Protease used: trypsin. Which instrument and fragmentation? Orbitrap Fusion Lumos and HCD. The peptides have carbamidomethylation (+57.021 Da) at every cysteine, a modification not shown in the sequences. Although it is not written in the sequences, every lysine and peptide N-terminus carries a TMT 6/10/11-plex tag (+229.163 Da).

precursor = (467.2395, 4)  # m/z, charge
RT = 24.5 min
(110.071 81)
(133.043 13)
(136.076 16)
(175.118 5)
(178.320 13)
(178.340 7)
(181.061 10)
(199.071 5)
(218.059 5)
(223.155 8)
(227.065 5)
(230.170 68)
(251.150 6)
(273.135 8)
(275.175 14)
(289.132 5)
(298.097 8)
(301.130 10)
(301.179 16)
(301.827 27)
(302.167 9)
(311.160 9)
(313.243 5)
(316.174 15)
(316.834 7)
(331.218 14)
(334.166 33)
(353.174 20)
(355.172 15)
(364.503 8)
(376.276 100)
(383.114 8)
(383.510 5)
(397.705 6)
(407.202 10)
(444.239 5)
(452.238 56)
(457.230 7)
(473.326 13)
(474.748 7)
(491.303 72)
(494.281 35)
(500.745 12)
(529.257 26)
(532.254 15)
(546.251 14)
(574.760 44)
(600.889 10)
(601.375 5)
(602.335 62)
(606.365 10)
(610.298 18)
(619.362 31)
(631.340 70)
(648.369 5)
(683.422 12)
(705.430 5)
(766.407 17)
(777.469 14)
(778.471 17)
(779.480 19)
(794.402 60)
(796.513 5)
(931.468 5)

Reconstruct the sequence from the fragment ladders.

A precursor at m/z 467.2395 with charge 4+ means a neutral mass of 1864.929 Da.

For the y series, read from the C-terminus and start from water plus a proton (19.018):
y1 376.276: +357.258 = K(+229.16)
y2 491.303: +115.027 = D
y3 619.362: +128.059 = Q
From the last y ion up to MH+: 1246.57 = unidentified residues

Series: b; read from: N-terminus; start: a proton (1.007):
b1 331.218: +330.211 = T with the terminal +229.16
b2 494.281: +163.063 = Y
b3 631.340: +137.059 = H
b4 794.402: +163.062 = Y
b5 931.468: +137.066 = H

Between the cleavages of b 931.468 and y 619.362, by the precursor mass: 316.11 = a gap consistent with C(+57.02) + R

Result: TYHYH<316.11>QDK, incomplete where a mass is shown.

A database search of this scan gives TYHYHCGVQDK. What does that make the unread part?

316.11 Da is C[+57.0215]GV, whose residues add up to 316.121.
The whole peptide comes to 1864.930 Da, against 1864.929 measured.

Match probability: 99%
Identified fragments:
y(1) +K 376.276
y(2) +D 491.303
y(3) +Q 619.362
b(1) +T 331.218
b(2) +Y 494.281
b(3) +H 631.340
b(3) 2+ 316.174
b(4) +Y 794.402
b(4) 2+ 397.705
b(5) +H 931.468
b(5) 3+ 311.160
b(6) 2+ +C 546.251
b(6) 3+ 364.503
b(7) 2+ +G 574.760
b(7) 3+ 383.510
y(3)-NH3 602.335
y(3)-H2O 2+ 301.179
b(5)-H2O 2+ 457.230
a(4) 766.407
internal CG 218.059
internal YH-CO 273.135
internal HC 298.097
internal YH 301.130
imm(H) 110.071
imm(C(cam)) 133.043
imm(Y) 136.076
tag ion 230.170